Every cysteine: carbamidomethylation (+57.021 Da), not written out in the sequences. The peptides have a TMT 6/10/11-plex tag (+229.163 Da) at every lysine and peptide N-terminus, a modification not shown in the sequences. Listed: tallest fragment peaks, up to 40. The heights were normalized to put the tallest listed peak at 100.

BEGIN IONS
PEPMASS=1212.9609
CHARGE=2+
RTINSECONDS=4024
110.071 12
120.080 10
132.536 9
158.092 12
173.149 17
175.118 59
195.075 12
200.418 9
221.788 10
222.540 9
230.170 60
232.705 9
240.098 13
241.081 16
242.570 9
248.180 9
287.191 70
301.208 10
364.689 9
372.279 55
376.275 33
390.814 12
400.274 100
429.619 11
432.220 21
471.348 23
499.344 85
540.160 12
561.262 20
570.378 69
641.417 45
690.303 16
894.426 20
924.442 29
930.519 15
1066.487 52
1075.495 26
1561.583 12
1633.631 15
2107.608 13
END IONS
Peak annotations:
y1-NH3	158.092
y1	175.118
whole tag	230.170
b1	287.191
a2	372.279
b2	400.274
y3	432.220
a3	471.348
b3	499.344
y4	561.262
b4	570.378
b5	641.417
y5	690.303
b8-H3PO4	930.519
Ranking: {"GLVAAYS[Phospho]GES[Phospho]DS[Phospho]EEEQER": "75%", "GLVAAY[Phospho]S[Phospho]GESDS[Phospho]EEEQER": "10%", "GLVAAY[Phospho]S[Phospho]GES[Phospho]DSEEEQER": "5%"}
Too few site-determining ions to place the modification firmly.
Protein: RNA-binding protein 10 (RBM10, P98175)

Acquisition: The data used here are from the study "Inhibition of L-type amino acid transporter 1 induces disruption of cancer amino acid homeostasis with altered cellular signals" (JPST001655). The sample was obtained from Homo sapiens. Experimental condition: material: biliary tract cancer cells; strain: KKU-100; time: 15 min; extract: Fe(III)-IMAC phosphopeptide enrichment. Peptides were generated by digestion with trypsin. The measurements were made on Q Exactive.